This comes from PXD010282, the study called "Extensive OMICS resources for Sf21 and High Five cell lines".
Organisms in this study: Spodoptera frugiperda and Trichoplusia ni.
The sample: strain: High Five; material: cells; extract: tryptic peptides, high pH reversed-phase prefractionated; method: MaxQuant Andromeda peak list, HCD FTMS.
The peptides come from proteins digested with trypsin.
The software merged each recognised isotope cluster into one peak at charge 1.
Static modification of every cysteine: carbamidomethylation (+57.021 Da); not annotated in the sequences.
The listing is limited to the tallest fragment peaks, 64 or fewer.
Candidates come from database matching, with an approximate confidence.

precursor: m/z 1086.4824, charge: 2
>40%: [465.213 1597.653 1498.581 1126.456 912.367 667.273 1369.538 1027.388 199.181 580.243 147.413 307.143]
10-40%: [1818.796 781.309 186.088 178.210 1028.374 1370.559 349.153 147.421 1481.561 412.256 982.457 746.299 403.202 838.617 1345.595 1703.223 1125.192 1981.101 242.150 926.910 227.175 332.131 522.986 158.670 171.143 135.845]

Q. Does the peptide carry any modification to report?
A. No reportable modification.

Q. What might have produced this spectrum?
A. LLQGYVENEVDMNSDGTCK - confident, 99%

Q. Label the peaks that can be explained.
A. 307.14 (y2) | 465.21 (y4) | 580.24 (y5) | 667.27 (y6) | 781.31 (y7) | 912.37 (y8) | 1027.39 (y9) | 1126.46 (y10) | 1369.54 (y12) | 1498.58 (y13) | 1597.65 (y14) | 227.18 (b2) | 412.26 (b4) | 1481.56 (y13-NH3) | 199.18 (a2) | 186.09 (internal QG) | 242.15 (internal LQ) | 349.15 (internal QGY)

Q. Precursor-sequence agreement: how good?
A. Computed m/z 1086.4828, giving -0.4 ppm error.

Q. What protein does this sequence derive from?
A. Uncharacterized protein LOC113498483 isoform X1 (LOC113498483, A0A7E5W108, Trichoplusia ni), residues 296 to 314.

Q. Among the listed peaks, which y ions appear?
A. y2, y4, y5, y6, y7, y8, y9, y10, y12, y13 and y14.